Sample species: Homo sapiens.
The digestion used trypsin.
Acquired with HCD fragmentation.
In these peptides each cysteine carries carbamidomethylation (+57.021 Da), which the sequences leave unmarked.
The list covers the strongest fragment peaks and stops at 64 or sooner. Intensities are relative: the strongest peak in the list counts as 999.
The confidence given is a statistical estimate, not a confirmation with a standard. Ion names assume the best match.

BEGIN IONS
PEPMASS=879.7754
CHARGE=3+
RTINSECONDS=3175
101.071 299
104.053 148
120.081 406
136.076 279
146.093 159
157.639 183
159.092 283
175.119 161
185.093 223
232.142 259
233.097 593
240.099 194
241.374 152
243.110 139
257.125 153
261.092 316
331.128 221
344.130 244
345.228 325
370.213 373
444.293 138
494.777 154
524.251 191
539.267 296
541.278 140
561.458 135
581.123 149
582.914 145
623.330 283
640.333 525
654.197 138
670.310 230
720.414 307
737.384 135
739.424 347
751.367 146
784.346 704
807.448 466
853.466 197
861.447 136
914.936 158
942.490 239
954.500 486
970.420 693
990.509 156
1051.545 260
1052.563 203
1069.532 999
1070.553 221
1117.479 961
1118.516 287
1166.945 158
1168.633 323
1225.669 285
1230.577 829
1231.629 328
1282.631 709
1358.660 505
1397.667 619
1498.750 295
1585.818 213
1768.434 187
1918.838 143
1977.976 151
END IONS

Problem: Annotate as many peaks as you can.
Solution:
101.071  a1
104.053  M immonium
120.081  F immonium
136.076  Y immonium
159.092  W immonium
175.119  y1
240.099  b2-NH3
257.125  b2
370.213  b3
524.251  b5-NH3
539.267  y4
541.278  b5
623.330  b6-NH3
640.333  b6
670.310  y5
739.424  b7
784.346  y6
853.466  b8
970.420  y7
1052.563  b10
1117.479  y8
1230.577  y9
1358.660  y10

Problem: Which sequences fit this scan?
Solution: QQIGNVVNQANLQLFWNMYNSR - high, 99%

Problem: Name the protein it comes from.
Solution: Protein NDRG4 (NDRG4, Q9ULP0), residues 187 to 208.

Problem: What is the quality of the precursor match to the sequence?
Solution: The theoretical m/z is 879.7712, which gives an error of +4.8 ppm.

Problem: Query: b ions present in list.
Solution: b2, b3, b5, b6, b7, b8 and b10.

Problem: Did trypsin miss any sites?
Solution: No.